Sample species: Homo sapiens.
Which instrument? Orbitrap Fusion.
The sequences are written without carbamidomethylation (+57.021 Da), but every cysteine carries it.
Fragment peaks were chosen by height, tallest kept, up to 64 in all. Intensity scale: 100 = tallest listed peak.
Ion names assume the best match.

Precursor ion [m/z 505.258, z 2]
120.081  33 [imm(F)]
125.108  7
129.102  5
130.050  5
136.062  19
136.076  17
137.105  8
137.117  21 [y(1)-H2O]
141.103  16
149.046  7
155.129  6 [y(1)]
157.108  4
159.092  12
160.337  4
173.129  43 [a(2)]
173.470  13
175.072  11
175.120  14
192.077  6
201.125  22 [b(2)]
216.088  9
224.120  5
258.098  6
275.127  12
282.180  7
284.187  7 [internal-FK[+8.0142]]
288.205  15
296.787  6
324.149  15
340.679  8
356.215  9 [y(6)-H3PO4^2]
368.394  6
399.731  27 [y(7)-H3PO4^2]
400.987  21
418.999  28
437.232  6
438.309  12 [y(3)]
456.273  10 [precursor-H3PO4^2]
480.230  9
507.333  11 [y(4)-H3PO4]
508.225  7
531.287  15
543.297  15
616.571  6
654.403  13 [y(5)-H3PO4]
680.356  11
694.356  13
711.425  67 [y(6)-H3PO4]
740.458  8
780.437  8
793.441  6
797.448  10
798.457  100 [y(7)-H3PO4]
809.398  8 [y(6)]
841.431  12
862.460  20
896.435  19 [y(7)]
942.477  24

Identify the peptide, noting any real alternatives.
LSGFS[+79.9663]FK[+8.0142]K[+8.0142], probability 0.99